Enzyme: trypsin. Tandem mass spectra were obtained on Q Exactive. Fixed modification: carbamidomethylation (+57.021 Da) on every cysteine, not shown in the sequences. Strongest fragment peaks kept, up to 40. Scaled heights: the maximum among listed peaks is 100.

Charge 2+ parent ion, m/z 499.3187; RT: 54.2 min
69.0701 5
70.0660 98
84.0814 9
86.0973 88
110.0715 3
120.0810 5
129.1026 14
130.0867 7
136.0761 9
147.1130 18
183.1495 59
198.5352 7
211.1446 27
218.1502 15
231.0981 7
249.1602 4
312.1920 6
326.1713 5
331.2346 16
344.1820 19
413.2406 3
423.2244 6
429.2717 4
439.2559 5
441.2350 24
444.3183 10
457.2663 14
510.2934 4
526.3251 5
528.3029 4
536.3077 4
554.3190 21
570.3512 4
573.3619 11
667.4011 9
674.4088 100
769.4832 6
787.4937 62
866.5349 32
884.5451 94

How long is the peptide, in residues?
It contains 9 residues.

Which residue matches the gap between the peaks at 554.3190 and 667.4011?
Measured gap 113.0821 versus residue mass 113.0841: a match to leucine or isoleucine (L/I).

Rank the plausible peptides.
{"IPLTEILAK": "99%"}

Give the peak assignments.
* 674.4088 = y6
* 70.0660 = imm. P
* 884.5451 = y8
* 86.0973 = imm. L/I
* 787.4937 = y7
* 183.1495 = a2
* 866.5349 = y8-H2O
* 211.1446 = b2
* 441.2350 = int(PLTE)
* 554.3190 = b5
* 344.1820 = int(LTE)
* 147.1130 = y1
* 331.2346 = y3
* 218.1502 = y2
* 129.1026 = y1-H2O
* 457.2663 = int(LTEI)
* 573.3619 = y5
* 444.3183 = y4
* 667.4011 = b6
* 84.0814 = imm. K-NH3
* 231.0981 = int(TE)
* 130.0867 = y1-NH3
* 312.1920 = int(PLT)
* 769.4832 = y7-H2O
* 326.1713 = int(LTE-H2O)
* 526.3251 = a5
* 536.3077 = b5-H2O

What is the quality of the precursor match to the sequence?
m/z (calc) = 499.3182; error = +0.9 ppm.